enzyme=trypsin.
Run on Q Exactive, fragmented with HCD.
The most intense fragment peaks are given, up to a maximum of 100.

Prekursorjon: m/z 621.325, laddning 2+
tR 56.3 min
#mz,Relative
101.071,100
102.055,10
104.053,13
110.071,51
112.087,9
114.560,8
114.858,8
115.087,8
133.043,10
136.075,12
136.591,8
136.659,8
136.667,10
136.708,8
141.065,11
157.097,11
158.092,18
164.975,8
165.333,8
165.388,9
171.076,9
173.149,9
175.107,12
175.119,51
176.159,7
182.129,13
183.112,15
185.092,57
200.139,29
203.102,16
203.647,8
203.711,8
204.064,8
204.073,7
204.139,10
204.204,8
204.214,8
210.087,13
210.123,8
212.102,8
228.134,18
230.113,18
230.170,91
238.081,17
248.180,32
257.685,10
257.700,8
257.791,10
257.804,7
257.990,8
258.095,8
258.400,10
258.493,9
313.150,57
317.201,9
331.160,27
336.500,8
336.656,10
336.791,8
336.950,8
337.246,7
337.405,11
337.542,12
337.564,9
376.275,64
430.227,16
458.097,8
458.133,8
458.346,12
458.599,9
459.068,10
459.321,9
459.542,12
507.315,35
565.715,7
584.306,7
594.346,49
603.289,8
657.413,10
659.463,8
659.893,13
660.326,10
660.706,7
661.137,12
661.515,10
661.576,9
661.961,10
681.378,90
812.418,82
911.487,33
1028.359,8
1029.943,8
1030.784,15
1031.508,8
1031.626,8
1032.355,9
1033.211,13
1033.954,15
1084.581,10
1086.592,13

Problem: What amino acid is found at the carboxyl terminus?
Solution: The residue is lysine (K).

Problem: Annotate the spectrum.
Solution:
y_1 +K[+229.1629]	376.275
y_2 +M	507.315
y_3 +S	594.346
y_4 +S	681.378
y_5 +M	812.418
y_6 +V	911.487
b_2 +TT	203.102
b_3 +Q	331.160
b_4 +V	430.227
b_2-H2O	185.092
b_3-H2O	313.150
a_2	175.107
immonium Q	101.071
immonium M	104.053
intact tag	230.170

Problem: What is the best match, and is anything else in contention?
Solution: TTQVMSSMK[+229.1629]
Certainty: very high, 99%
Not ruled out: none in contention

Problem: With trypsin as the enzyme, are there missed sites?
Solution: No site was missed.

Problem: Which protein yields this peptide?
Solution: RUN and FYVE domain-containing protein 1 (Rufy1, Q8BIJ7), residues 495 to 503.

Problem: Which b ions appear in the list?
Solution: b2, b3 and b4.